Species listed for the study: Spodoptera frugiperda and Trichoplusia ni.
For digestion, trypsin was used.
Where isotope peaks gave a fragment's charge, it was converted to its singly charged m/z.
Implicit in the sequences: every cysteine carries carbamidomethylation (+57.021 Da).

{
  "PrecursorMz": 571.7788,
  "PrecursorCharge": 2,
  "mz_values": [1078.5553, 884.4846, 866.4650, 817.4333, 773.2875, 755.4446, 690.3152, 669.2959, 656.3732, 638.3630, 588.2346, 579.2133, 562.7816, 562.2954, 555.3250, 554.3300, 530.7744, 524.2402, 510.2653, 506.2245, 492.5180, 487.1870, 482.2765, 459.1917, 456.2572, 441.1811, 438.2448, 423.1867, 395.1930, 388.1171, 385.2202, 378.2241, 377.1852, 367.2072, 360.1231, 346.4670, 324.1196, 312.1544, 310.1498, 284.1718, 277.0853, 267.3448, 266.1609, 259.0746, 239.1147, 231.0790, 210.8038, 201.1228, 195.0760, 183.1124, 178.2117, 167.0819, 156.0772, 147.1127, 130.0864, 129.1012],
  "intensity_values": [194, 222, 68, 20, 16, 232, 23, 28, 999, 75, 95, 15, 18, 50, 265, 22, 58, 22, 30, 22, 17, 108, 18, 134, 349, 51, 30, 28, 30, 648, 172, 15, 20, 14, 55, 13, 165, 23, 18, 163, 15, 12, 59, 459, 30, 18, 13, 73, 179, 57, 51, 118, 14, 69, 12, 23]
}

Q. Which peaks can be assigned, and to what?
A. 147.1127: y1, 284.1718: y2, 385.2202: y3, 456.2572: y4, 555.3250: y5, 656.3732: y6, 755.4446: y7, 378.2241: y7++, 884.4846: y8, 259.0746: b2, 388.1171: b3, 487.1870: b4, 588.2346: b5, 129.1012: y1-H2O, 130.0864: y1-NH3, 266.1609: y2-H2O, 367.2072: y3-H2O, 438.2448: y4-H2O, 638.3630: y6-H2O, 195.0760: b2-CH4SO, 324.1196: b3-CH4SO, 423.1867: b4-CH4SO, 669.2959: b6-H2O, 231.0790: a2, 360.1231: a3, 459.1917: a4, 183.1124: internal VT-H2O, 201.1228: internal VT, 239.1147: internal TH, 277.0853: internal M(ox)E, 310.1498: internal ATH

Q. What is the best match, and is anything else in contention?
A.
1. (pyro)-QM(ox)EVTVATHK (0.99)